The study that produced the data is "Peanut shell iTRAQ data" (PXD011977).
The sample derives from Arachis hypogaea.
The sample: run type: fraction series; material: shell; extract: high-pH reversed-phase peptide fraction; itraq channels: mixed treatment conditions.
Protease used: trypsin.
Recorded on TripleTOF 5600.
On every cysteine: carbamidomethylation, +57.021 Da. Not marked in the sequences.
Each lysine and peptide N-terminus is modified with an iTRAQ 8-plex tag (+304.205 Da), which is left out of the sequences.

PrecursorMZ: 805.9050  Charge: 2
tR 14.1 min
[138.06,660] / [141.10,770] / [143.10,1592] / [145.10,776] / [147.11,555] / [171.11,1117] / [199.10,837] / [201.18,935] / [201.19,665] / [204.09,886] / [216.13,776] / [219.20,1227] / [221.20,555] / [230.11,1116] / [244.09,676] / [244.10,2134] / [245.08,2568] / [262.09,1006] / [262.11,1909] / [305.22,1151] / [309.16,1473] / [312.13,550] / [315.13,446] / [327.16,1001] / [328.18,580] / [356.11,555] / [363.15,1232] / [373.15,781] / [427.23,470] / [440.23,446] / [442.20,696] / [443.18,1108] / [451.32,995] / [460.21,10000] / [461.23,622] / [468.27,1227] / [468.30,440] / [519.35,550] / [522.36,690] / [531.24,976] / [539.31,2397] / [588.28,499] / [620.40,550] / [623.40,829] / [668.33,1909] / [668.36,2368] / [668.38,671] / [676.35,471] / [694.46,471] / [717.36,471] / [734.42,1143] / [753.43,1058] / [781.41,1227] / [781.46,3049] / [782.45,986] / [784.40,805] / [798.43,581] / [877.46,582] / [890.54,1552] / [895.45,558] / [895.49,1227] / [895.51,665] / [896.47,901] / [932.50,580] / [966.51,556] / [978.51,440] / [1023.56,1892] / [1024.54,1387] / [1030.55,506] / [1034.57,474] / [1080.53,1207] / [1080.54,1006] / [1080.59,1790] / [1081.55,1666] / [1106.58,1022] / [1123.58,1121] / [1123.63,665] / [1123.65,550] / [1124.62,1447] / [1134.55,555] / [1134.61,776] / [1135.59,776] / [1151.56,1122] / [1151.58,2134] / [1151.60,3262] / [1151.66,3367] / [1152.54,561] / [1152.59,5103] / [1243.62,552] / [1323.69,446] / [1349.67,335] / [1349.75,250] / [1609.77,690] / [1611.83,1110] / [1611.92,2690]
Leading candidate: YAELNQGAPTQD
Match confidence: 99%
Mods: only the fixed ones; Theoretical neutral mass: 1609.7891 Da; Error: +4.0 ppm; Bonds covered: 9 of 11; Neutral mass: 1609.795 Da; Order not shown by the fragments: L4-N5, Q11-D12
Annotation: y2-NH3 (245.08); y2 (262.11); PTQ internal (327.16); y3 (363.15); y4-H2O (442.20); y4-NH3 (443.18); y4 (460.21); b1 (468.27); y5 (531.24); b2 (539.31); b3 (668.36); b5-H2O (877.46); b5 (895.49); b6 (1023.56); b7 (1080.54); b8 (1151.60); b10 (1349.67)